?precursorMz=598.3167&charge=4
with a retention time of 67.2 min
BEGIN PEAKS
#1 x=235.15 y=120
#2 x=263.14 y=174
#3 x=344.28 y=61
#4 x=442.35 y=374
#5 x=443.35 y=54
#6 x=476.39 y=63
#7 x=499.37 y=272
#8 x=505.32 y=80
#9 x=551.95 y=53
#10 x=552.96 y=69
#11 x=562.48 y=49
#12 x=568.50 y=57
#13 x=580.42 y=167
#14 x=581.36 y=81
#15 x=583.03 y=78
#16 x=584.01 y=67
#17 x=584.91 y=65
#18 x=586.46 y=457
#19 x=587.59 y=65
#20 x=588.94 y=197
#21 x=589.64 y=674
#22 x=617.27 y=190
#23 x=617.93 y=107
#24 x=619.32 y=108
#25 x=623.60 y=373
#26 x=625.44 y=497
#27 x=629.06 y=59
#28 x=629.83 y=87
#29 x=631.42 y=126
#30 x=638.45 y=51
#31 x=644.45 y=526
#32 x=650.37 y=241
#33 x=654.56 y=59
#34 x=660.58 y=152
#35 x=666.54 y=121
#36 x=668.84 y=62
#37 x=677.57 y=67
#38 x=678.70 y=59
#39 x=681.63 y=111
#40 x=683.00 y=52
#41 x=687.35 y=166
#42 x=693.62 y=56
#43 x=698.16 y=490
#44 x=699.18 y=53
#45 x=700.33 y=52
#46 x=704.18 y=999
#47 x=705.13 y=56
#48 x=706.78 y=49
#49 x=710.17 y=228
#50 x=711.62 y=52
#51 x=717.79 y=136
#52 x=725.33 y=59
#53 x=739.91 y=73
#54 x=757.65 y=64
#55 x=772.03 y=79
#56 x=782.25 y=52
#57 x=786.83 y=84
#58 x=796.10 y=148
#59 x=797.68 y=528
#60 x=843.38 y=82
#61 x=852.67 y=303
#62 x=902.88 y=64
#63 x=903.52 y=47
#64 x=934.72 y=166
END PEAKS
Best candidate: YVLEPDLTFRPDGSLTSGPVAR (confidence 90%)
Modified residues: none
Chemical formula: C107H168N28O34
Calculated mass: 2389.2278 Da
Backbone bonds with an ion: 9 of 21
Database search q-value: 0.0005
Observed mass: 2389.238 Da
Residues whose order the peaks leave open: Y1-V2, L3-E4, P5-R10, D12-S14, P19-R22
Interpreted peaks:
ion	m/z
y4	442.35
y5	499.37
y6	586.46
y7	687.35
y20^3+	710.17
b2	263.14
b4	505.32
b10^2+	617.93
b11^2+	666.54
b14^2+	796.10
b15^2+	852.67
y18-18^2+	934.72
a2	235.15
y4 isotope	443.35
y6 isotope	587.59

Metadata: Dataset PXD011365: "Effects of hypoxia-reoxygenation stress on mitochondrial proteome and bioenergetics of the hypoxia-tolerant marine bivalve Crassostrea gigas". Source organism: Magallana gigas. Conditions of this sample: material: gill mitochondria. Protein cleavage by trypsin. Peptide fragmentation: CID. Expect fragment mass errors of up to 0.5 m/z.